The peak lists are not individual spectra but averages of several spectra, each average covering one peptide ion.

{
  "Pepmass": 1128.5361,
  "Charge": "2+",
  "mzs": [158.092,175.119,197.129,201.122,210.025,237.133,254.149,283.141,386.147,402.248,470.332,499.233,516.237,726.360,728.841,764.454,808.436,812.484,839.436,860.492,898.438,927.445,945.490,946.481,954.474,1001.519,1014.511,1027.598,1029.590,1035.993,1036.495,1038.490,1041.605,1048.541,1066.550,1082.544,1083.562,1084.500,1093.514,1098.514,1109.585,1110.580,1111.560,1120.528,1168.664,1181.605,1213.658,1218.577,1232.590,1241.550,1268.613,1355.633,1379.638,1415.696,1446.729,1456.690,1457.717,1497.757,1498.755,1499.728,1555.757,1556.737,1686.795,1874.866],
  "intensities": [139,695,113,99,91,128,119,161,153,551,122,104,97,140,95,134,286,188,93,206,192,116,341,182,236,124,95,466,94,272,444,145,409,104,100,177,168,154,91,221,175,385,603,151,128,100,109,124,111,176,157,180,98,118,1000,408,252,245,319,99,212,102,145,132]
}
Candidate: NAPVGMMVTSGEHHGTLQSFR [99%]
Mods: none | Elemental formula: C95H150N30O30S2 | Theoretical neutral mass: 2255.0576 Da
Peak assignments: 175.119 (y1+); 808.436 (y7+); 945.490 (y8+); 1082.544 (y9+); 1268.613 (y11+); 1355.633 (y12+); 1456.690 (y13+); 728.841 (y13++); 1555.757 (y14+); 1686.795 (y15+); 1874.866 (y17+); 1035.993 (y19++); 283.141 (b3+); 158.092 (a2+); 254.149 (PVG internal); 516.237 (PVGMM internal); 946.481 (y8+ M+1); 1036.495 (y19++ M+1); 1083.562 (y9+ M+1); 1457.717 (y13+ M+1); 1556.737 (y14+ M+1)

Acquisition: The biological source of the sample is Escherichia coli. These are HCD spectra.